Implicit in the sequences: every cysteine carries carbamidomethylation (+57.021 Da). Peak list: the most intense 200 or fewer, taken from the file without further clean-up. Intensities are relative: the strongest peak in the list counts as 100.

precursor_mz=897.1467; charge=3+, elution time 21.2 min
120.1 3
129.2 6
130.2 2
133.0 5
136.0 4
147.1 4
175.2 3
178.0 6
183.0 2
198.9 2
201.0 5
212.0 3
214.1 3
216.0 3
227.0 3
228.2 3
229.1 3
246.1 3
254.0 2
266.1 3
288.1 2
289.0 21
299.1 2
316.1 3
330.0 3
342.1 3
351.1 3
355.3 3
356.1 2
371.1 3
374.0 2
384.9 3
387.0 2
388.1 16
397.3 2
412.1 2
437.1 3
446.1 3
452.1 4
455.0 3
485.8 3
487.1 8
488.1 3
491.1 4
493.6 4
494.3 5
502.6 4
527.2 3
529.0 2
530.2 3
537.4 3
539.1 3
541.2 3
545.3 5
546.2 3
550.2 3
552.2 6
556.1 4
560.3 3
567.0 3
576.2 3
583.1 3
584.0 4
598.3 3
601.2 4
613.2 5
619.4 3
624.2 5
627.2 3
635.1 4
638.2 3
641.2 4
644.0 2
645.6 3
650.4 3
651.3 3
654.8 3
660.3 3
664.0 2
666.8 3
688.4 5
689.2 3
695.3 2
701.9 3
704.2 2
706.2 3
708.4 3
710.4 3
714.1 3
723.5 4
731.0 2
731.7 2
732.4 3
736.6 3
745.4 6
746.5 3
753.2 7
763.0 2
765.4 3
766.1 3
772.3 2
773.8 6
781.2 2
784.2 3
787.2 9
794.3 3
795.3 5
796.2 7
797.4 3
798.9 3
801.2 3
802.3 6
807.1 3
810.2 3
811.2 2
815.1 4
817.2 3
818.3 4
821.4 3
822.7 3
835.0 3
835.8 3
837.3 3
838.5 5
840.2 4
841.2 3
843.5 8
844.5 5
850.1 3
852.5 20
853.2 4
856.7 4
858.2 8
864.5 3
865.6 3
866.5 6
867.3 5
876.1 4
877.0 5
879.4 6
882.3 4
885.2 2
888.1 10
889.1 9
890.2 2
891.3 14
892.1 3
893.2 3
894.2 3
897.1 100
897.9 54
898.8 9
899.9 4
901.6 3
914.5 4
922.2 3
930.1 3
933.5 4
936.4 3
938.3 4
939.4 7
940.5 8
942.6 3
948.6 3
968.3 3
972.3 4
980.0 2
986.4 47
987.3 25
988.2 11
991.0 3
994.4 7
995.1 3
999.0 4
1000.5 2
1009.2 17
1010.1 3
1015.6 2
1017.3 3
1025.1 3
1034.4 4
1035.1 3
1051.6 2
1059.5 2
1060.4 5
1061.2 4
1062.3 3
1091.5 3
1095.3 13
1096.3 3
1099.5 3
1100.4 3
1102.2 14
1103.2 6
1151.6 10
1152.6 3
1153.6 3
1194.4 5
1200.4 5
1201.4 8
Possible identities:
1. CQVVSVHKPGFHLTIPATGDVVTAR (0.99)
Calculated mass: 2688.4170 Da; Precursor mass error: +0.5 ppm; Intensity explained: 25%; Cleavages seen: 12 of 24; Protein's organism: Drosophila melanogaster; Observed mass: 2688.418 Da
Matched peaks: 120.1 imm(F) | 133.0 a1 | 246.1 y2 | 289.0 b2 | 388.1 b3 | 487.1 b4 | 488.1 b4 isotope | 545.3 y5 | 660.3 y6 | 745.4 b13++ | 787.2 b14-H2O++ or b14-NH3++ | 818.3 y8 | 843.5 b15-H2O++ | 852.5 b15++ | 891.3 prec-H2O+++ | 940.5 y18++ | 986.4 y10 | 987.3 y10 isotope | 1009.2 y19++ | 1099.5 y11 | 1102.2 y21++ | 1151.6 y22++ | 1201.4 y23++

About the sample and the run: The study covers Drosophila melanogaster and Homo sapiens. The sample: strain: S2. The digesting enzyme was trypsin. The instrument was Orbitrap Fusion. The fragment scans are low resolution (about ±0.5 m/z).